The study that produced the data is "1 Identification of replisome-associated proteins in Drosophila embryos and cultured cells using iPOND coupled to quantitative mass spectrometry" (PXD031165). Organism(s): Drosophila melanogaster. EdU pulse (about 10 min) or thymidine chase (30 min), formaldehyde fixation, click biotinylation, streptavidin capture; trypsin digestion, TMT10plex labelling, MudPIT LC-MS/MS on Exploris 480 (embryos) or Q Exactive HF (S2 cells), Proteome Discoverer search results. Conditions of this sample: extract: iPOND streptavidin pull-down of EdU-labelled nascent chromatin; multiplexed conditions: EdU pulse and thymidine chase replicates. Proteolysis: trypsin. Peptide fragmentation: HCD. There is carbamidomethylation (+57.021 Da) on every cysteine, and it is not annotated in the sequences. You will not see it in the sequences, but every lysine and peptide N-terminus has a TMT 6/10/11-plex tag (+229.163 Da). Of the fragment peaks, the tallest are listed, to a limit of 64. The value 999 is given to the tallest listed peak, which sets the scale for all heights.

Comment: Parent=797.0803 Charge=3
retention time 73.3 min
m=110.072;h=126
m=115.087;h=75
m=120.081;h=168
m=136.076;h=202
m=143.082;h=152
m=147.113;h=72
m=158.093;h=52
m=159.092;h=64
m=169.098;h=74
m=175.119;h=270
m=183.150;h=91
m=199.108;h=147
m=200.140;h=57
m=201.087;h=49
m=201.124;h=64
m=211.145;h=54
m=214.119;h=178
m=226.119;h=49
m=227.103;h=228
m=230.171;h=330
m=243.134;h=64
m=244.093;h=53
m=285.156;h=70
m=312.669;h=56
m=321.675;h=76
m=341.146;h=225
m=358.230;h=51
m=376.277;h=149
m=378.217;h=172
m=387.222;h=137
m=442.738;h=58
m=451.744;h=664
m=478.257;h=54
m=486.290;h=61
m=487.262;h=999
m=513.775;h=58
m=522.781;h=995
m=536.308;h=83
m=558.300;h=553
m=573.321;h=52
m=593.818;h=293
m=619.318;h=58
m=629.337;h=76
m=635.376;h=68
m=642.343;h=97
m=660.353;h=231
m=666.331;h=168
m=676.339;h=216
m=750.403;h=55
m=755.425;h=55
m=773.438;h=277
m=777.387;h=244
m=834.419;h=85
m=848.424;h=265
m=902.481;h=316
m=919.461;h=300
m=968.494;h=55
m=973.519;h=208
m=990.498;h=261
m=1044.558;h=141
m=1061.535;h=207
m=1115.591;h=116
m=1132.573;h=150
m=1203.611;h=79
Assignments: 230.171: cleaved tag | 902.481: b(6) | 919.461: y(9) | 773.438: b(5) | 175.119: y(1) | 848.424: y(8) | 990.498: y(10) | 777.387: y(7) | 660.353: b(4) | 676.339: y(6) | 973.519: b(7) | 1061.535: y(11) | 214.119: int. AAA | 1132.573: y(12) | 1044.558: b(8) | 1115.591: b(9) | 642.343: b(4)-H2O | 1203.611: y(13) | 285.156: int. AAAA | 486.290: b(2) | 619.318: y(5) | 755.425: b(5)-H2O | 158.093: y(1)-NH3 | 573.321: b(3) | 358.230: b(1)
Leading candidate: QQSSIEAAAAAAAAAATGTNTQR, 0.99
Elemental formula: C94[13C]4H166N31[15N]O37
Theoretical neutral mass: 2388.2196 Da
Mass error: -0.2 ppm
Intensity explained: 38%
Neutral mass: 2388.219 Da